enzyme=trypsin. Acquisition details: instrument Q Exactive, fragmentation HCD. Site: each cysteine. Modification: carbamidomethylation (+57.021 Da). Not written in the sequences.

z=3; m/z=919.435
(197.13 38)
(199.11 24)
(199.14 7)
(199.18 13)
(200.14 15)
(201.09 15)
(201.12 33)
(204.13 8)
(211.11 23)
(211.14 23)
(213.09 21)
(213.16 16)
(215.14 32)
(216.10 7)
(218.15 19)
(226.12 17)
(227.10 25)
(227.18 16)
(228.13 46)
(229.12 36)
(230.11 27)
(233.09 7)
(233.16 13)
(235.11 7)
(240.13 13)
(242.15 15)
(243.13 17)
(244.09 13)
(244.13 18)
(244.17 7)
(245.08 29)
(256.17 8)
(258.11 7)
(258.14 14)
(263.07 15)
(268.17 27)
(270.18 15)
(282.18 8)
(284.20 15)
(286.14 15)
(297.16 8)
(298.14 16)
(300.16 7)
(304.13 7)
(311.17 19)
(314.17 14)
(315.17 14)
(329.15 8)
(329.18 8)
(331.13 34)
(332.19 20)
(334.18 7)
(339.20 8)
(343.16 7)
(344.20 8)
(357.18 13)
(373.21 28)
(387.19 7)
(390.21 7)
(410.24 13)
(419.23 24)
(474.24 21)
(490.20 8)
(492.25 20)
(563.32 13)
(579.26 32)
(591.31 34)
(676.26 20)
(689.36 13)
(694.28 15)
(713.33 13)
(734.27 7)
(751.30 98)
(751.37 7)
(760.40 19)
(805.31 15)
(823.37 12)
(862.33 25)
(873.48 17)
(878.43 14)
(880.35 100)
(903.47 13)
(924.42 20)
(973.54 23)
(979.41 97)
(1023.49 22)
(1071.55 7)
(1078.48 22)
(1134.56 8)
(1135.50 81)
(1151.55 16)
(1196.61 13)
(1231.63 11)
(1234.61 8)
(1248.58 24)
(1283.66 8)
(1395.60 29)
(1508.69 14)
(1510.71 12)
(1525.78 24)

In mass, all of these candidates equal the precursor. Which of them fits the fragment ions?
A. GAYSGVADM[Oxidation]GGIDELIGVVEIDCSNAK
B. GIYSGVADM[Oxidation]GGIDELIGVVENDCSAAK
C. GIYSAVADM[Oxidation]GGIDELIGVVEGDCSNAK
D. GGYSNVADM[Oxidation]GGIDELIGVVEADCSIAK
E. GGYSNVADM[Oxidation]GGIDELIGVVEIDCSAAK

Option C: GIYSAVADM[Oxidation]GGIDELIGVVEGDCSNAK. The counts of b and y ions that match are 6 for A, 2 for B, 18 for C, 1 for D and 1 for E.

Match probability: 90%
Matched peaks:
218.15,y2
332.19,y3
419.23,y4
579.26,y5
694.28,y6
751.30,y7
880.35,y8
979.41,y9
1078.48,y10
1135.50,y11
1248.58,y12
334.18,b3
492.25,b5
591.31,b6
924.42,b9
1151.55,b12
1395.60,b14
1508.69,b15
200.14,y2-H2O
201.12,y2-NH3
315.17,y3-NH3
734.27,y7-NH3
862.33,y8-H2O
474.24,b5-H2O
563.32,a6
199.14,internal VV
199.18,internal LI-CO
215.14,internal EL-CO
227.18,internal LI
228.13,internal GGI
229.12,internal ID
240.13,internal SAV-H2O
242.15,internal AVA
243.13,internal EL
245.08,internal DE
256.17,internal GVV
258.14,internal SAV
263.07,internal DM[Oxidation]
270.18,internal IGV
284.20,internal LIG
286.14,internal VAD
329.18,internal SAVA
343.16,internal GGID
357.18,internal AVAD